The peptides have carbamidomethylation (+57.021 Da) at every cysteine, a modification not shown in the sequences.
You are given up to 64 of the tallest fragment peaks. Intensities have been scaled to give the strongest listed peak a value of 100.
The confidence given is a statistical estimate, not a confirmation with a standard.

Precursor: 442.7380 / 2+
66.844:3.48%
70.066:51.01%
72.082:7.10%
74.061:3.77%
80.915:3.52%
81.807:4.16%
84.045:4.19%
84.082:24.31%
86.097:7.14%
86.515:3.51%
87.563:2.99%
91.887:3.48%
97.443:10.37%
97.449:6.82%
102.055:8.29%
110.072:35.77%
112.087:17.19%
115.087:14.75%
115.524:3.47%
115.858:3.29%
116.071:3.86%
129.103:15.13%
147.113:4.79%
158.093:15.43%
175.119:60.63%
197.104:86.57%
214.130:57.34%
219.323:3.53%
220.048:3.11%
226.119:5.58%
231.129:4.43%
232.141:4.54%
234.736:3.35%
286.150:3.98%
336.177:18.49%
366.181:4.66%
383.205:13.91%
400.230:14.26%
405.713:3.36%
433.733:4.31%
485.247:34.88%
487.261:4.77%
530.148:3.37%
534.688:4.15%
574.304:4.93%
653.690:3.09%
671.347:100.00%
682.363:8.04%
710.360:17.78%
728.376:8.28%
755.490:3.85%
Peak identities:
| m/z | ion |
|---|---|
| 175.119 | y1 |
| 400.230 | y3 |
| 487.261 | y4 |
| 671.347 | y6 |
| 336.177 | y6++ |
| 214.130 | b2 |
| 485.247 | b5 |
| 710.360 | b7 |
| 158.093 | y1-NH3 |
| 286.150 | y2-NH3 |
| 383.205 | y3-NH3 |
| 405.713 | y7-NH3++ |
| 197.104 | b2-NH3 |
| 682.363 | a7 |
| 433.733 | p-H2O++ |
| 226.119 | internal-PQ |
| 70.066 | immonium P |
| 84.045 | immonium Q-NH3 |
| 112.087 | immonium R-NH3 |
Proposed peptide: GRPSSPQR
Est. probability: 99%
Alternative assignments: n/a
Mods: none
Elemental formula: C35H61N15O12
Precursor mass error: -1.1 ppm
Share of listed intensity explained: 70%
Bond coverage: 4 of 7
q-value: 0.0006
Organism: Mus musculus
Stretches of unproven order: G1-R2, P3-S4, P6-Q7

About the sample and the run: Species: Mus musculus. Recorded for this sample: material: whole brain lysate immunoprecipitate; treatment: anti-Gαo IP, GDP; dose: 100 µM nucleotide; extract: gel plug in-gel tryptic digest. The proteins underwent trypsin digestion. For these measurements the instrument was Q Exactive Plus and fragmentation was done by HCD.